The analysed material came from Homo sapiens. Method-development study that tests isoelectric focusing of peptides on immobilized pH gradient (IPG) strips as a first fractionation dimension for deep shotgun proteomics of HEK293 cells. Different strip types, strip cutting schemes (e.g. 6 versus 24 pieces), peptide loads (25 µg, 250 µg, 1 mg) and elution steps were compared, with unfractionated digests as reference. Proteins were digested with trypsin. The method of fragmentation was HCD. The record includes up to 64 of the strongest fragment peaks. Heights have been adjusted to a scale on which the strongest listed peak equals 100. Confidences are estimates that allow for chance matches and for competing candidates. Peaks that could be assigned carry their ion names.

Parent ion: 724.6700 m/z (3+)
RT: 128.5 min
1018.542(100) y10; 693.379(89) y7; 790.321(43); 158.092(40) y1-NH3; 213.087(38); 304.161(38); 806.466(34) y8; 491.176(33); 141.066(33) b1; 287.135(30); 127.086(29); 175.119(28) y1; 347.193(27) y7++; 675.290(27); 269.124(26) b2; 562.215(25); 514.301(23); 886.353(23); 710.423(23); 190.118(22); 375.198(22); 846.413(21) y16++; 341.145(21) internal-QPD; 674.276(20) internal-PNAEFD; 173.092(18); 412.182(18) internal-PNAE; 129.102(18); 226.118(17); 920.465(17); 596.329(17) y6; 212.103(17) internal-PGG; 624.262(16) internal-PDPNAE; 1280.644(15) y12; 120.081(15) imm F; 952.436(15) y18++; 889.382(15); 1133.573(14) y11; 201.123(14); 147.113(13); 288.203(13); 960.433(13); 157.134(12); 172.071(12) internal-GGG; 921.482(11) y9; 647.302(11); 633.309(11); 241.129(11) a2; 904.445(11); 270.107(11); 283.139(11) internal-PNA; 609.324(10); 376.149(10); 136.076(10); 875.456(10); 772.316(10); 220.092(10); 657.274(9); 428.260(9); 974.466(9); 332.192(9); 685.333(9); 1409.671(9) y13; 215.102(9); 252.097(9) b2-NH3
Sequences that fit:
1. (carb)-PQPDPNAEFDPDLPGGGLHR: 0.99
PTMs: carbamylation on the N-terminus; Formula: C94H138N28O32; Theoretical neutral mass: 2171.0032 Da; Bond coverage: 12 of 19; Neutral mass: 2170.988 Da; Order not fixed by the main ion series: P3-D4, P5-A7, G15-H19